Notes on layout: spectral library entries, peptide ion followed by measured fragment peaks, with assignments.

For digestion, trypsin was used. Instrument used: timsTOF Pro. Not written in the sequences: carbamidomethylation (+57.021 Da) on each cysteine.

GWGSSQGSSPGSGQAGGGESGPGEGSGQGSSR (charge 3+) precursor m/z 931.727
406.204,14%[y4]  427.193,11%[int(PGSGQ)]  501.206,18%  509.729,54%[y11 2+]  538.239,54%[y12 2+]
585.238,27%[b6-H2O]  591.282,32%[y6]  603.248,38%[b6]  627.253,11%  660.279,13%[b7]
665.776,19%[y15-H2O 2+]  678.314,18%[y7]  729.291,30%[b8-H2O]  735.336,100%[y8]  747.304,20%[b8]
767.329,51%[y18 2+]  816.325,36%[b9-H2O]  834.336,50%[b9]  864.383,15%[y9]  870.356,12%
885.369,17%  980.419,55%[y23 2+]  981.936,16%  1018.455,52%[y11]  1075.475,34%[y12]
1132.466,16%[b13]  1161.503,29%  1162.504,55%[y13]  1204.511,19%  1331.557,33%[b15]
1388.576,11%[b16]  1405.596,48%[y16]  1462.611,80%[y17]  1595.643,19%  1718.722,42%
2046.872,46%[y24]  2190.917,33%[y26]  2775.154,52%  2792.167,31%  2797.091,28%
ID confidence: 0.99

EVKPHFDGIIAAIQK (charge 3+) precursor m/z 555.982
240.131,18%  258.142,12%[y2-NH3]  275.172,15%[y2]  363.211,14%[int(KPH)]  369.249,14%[int(IIAA)]
383.217,19%  400.159,14%[int(HFD)]  418.212,35%[b7-H2O 2+]  431.239,17%  442.266,14%[y4-NH3]
459.290,25%[y4]  497.212,43%[int(PHFD)]  503.259,12%[b9-H2O 2+]  503.760,13%[b9-NH3 2+]  511.258,16%
530.327,69%[y5]  538.282,20%  545.317,15%  554.236,13%[int(PHFDG)]  571.257,19%
573.312,53%[b5-H2O]  591.321,14%[b5]  606.838,13%[y11 2+]  639.324,31%  643.414,48%[y6]
667.315,27%[int(PHFDGI)]  682.329,33%  780.403,16%  825.429,13%  835.401,13%[b7-H2O]
853.421,15%[b7]  892.429,100%[b8-H2O]  908.493,26%  910.434,26%[b8]  928.554,21%[y9]
960.513,18%  977.518,83%  995.525,29%[a9]  1005.514,51%[b9-H2O]  1023.519,19%[b9]
ID confidence: 0.99